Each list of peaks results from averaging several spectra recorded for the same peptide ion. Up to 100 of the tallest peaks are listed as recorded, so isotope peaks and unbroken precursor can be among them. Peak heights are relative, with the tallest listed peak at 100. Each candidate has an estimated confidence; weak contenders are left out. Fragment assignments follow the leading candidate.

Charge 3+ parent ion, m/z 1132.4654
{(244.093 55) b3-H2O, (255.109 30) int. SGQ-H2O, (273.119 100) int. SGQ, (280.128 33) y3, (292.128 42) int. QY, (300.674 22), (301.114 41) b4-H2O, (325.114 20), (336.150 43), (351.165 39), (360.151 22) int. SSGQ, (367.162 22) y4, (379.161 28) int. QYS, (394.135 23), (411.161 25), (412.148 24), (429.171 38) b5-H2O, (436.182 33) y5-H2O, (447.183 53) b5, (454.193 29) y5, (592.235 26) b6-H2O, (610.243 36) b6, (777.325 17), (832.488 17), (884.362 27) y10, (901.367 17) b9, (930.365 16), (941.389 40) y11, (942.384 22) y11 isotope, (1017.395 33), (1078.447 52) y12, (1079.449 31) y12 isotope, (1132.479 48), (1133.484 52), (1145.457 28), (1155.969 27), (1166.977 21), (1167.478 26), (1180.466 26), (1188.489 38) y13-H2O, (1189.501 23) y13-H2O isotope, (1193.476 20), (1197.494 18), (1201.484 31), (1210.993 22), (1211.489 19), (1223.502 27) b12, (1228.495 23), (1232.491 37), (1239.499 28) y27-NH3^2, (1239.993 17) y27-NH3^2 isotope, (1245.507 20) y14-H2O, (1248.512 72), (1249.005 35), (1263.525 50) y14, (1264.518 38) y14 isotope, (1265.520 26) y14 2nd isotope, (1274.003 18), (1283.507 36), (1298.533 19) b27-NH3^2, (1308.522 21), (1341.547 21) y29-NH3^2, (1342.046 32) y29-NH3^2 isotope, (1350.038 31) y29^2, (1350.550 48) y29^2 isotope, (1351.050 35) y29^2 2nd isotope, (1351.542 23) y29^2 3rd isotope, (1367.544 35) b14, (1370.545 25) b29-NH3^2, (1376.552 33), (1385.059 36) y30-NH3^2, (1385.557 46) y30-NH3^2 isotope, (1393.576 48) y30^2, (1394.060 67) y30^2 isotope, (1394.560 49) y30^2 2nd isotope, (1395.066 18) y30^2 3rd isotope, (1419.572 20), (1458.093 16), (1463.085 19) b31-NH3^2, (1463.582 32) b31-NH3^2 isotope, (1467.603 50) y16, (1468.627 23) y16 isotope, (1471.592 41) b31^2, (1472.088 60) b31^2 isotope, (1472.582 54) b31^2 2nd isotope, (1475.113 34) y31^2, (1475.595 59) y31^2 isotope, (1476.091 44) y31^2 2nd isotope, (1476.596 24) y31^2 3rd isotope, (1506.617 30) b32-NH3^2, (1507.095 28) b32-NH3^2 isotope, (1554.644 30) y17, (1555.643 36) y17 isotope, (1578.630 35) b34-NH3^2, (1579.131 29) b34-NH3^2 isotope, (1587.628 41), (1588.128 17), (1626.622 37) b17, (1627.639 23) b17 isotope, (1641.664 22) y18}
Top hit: SSSGQYSGFGQHGSGSDQSSGFGQHGTGSGQSSGFG (very high, 99%)
PTMs: none; Share of listed intensity explained: 70%; Bond coverage: 17 of 35; Organism: Homo sapiens

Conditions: The sample was obtained from Homo sapiens. Fragmented using HCD.